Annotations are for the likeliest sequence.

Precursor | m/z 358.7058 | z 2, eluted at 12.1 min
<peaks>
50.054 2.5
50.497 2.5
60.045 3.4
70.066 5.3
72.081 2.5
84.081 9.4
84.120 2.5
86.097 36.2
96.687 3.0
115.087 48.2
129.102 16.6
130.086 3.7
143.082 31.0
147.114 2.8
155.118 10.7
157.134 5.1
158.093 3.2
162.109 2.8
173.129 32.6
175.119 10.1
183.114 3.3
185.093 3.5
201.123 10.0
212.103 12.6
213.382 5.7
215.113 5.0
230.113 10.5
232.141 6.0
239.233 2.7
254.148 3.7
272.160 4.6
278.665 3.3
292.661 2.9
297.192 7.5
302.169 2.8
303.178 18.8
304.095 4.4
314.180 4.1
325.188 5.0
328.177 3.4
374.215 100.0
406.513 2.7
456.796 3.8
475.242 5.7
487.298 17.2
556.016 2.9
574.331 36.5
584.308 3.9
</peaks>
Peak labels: [(175.119, "y1 +R"), (232.141, "y2 +G"), (303.178, "y3 +A"), (374.215, "y4 +A"), (487.298, "y5 +I"), (574.331, "y6 +S"), (143.082, "b2 +AA"), (230.113, "b3 +S"), (158.093, "y1-NH3"), (215.113, "y2-NH3"), (278.665, "y6-H2O 2+"), (314.180, "y7-H2O 2+"), (212.103, "b3-H2O"), (325.188, "b4-H2O"), (115.087, "a2"), (173.129, "int. SI-CO"), (183.114, "int. SI-H2O"), (201.123, "int. SI"), (254.148, "int. ASI-H2O"), (272.160, "int. ASI"), (60.045, "immonium S"), (86.097, "immonium L/I")]
Top hit: AASIAAGR (confidence 0.99)
Mods: none
Elemental formula: C29H53N11O10
Precursor error: -0.9 ppm
Intensity explained: 77%
Observed mass: 715.397 Da
Residues whose order the peaks leave open: none

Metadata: Source organism: Maribacter sp. MAR_2009_72. Sample conditions: strain: MAR_2009_72 (DSM 29384); material: cells; medium: HaHa_100V with 0.3 g/L casamino acids; treatment: galactose; dose: 2 g/L; time: harvest at OD600 0.25. For digestion, trypsin was used. Which instrument and fragmentation? Q Exactive HF and HCD.